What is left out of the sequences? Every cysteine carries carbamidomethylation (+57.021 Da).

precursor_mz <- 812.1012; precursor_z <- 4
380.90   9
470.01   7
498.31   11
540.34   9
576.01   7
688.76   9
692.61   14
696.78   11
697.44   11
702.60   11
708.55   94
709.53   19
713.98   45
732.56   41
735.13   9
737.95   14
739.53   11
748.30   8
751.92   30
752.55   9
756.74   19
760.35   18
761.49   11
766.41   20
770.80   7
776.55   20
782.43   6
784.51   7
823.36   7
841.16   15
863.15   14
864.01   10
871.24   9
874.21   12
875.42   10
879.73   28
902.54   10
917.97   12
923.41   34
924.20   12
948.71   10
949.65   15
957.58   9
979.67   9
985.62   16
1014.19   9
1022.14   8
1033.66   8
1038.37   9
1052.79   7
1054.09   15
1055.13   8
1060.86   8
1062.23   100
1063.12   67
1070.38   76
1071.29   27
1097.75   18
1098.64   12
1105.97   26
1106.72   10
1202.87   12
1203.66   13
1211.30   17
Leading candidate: FGSWM[Oxidation]TDPLAPEGDNRVWYMDGYHNNR as its M+1 isotope - likely
Interpreted peaks: [(380.90, "y_6^2+"), (540.34, "y_4"), (708.55, "y_17^3+"), (751.92, "b_14-H2O^2+"), (760.35, "y_6"), (761.49, "y_6 iso1"), (823.36, "b_7-H2O"), (863.15, "y_13^2+"), (874.21, "y_22^3+"), (923.41, "y_23^3+"), (1038.37, "b_18^2+"), (1062.23, "y_17^2+"), (1097.75, "y_18^2+"), (1202.87, "y_20^2+")]

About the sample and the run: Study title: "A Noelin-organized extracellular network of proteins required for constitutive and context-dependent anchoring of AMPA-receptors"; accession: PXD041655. Organisms in this study: Mus musculus and Rattus norvegicus. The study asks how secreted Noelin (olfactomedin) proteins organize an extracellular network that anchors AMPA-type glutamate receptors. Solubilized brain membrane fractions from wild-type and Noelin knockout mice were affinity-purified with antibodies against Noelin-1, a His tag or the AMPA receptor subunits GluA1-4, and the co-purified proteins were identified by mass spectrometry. Recorded for this sample: method: Orbitrap Elite, nanoLC-MS/MS, CID top-10, positive; genotype: wild type; treatment: affinity purification with anti-His-tag antibody. The peptides come from proteins digested with trypsin. Fragmentation technique: CID. Fragments were measured at unit resolution, so match them within 0.5 m/z.